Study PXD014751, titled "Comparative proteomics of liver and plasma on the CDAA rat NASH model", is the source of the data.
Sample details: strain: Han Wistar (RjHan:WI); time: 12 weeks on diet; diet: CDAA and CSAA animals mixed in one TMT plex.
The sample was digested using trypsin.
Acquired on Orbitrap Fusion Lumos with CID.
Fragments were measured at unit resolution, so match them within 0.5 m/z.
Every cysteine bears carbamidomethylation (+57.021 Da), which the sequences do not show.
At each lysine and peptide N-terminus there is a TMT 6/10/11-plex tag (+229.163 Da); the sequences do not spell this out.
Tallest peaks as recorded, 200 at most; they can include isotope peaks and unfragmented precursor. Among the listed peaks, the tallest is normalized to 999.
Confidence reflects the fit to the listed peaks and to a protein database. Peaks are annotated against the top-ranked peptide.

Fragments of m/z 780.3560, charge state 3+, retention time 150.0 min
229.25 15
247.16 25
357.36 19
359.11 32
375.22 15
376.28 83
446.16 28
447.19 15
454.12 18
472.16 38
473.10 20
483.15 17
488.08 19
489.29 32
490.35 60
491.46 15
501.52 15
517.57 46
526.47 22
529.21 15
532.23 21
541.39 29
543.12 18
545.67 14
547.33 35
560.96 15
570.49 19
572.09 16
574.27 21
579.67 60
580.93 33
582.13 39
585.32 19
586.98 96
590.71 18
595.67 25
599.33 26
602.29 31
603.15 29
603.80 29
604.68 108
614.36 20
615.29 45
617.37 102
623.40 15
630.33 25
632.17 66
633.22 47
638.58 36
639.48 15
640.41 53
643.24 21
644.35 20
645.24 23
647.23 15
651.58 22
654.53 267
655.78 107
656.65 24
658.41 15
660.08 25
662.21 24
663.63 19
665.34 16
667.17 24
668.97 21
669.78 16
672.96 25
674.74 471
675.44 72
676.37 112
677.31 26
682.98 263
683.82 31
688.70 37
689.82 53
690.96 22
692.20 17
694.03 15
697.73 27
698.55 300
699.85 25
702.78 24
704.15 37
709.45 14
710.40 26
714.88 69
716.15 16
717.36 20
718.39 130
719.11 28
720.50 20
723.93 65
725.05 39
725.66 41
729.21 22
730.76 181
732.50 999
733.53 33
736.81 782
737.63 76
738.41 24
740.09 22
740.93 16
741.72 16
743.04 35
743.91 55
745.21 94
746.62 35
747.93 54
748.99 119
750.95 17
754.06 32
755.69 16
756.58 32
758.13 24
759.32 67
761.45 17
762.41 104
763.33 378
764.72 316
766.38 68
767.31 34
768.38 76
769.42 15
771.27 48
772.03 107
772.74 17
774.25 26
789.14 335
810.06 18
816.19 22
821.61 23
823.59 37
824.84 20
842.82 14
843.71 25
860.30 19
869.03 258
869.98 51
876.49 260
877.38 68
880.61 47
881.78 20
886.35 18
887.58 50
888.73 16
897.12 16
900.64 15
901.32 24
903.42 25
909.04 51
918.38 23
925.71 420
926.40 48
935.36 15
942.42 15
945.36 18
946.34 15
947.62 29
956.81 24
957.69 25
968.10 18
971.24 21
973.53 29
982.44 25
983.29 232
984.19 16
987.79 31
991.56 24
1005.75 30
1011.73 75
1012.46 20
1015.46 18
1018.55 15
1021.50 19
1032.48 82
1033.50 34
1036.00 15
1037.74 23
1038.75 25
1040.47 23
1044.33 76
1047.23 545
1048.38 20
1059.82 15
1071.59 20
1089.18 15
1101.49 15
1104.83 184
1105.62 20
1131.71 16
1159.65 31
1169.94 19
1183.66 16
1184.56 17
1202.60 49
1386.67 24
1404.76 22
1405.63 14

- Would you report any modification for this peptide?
  None.

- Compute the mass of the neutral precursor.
  Result 2338.046 Da; calc: (m/z − 1.00728) × 3.

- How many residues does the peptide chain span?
  19 residues long.

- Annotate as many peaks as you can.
  247.16: y2 +DL, 490.35: y5 +DGA, 763.33: y7 +CL, 876.49: y8 +I, 1032.48: y10 +GV, 604.68: b8 2+, 654.53: b9 2+ +V, 682.98: b10 2+ +G, 732.50: b11 2+ +V, 789.14: b12 2+ +I, 869.03: b13 2+ +C, 925.71: b14 2+ +L, 617.37: b14 3+, 983.29: b15 2+ +D, 674.74: b16 3+ +G, 1047.23: b17 2+ +A, 698.55: b17 3+, 1104.83: b18 2+ +D, 736.81: b18 3+, 745.21: y7-H2O, 491.46: y5 isotope, 877.38: y8 isotope, 1033.50: y10 isotope

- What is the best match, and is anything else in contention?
  1) HNCDHAEDVGVICLDGADL (confidence 99%)

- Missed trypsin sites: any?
  None were missed.